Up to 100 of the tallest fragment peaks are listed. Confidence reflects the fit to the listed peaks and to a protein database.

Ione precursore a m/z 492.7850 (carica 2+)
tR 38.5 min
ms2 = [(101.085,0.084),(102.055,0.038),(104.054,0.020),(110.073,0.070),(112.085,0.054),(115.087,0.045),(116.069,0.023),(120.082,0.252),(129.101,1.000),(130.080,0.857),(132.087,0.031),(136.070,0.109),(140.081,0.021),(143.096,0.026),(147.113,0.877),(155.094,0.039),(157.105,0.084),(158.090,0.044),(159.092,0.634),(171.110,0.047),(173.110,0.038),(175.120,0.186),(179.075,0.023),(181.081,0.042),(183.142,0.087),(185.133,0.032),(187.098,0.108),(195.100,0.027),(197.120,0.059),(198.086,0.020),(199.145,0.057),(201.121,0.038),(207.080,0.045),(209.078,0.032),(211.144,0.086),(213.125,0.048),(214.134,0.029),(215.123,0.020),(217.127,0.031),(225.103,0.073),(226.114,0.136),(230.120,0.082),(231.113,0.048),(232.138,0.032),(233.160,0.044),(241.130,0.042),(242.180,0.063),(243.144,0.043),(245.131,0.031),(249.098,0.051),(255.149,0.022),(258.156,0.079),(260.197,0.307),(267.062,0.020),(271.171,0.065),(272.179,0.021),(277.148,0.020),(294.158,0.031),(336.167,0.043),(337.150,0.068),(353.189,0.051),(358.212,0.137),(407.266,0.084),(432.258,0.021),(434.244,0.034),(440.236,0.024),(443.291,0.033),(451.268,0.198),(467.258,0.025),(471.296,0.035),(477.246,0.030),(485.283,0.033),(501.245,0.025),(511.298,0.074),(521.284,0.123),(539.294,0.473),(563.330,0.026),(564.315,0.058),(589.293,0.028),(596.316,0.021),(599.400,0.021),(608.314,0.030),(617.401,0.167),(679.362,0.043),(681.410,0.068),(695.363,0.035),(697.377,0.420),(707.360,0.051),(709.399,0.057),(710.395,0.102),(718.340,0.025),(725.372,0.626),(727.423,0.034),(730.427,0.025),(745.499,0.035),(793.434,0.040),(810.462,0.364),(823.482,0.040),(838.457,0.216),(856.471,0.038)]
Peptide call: RTPPSWLK, probability 80%
Measured neutral mass: 983.555 Da
Fragment ions: y1 147.11; y2 260.20; b2 258.16; b5 539.29; b6 725.37; b7 838.46; y1-H2O 129.10; y6-H2O 709.40; b2-NH3 241.13; b5-H2O 521.28; b6-H2O 707.36; a5 511.30; a6 697.38; a7 810.46; imm(W) 159.09

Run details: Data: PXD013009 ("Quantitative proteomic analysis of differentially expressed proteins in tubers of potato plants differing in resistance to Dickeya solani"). Taxon: Solanum tuberosum. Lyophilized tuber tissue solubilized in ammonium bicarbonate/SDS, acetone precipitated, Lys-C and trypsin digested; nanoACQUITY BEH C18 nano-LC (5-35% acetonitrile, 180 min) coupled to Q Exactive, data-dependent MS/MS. The sample: material: tuber tissue. Proteolytic enzyme: trypsin. Tandem mass spectra were obtained on Q Exactive.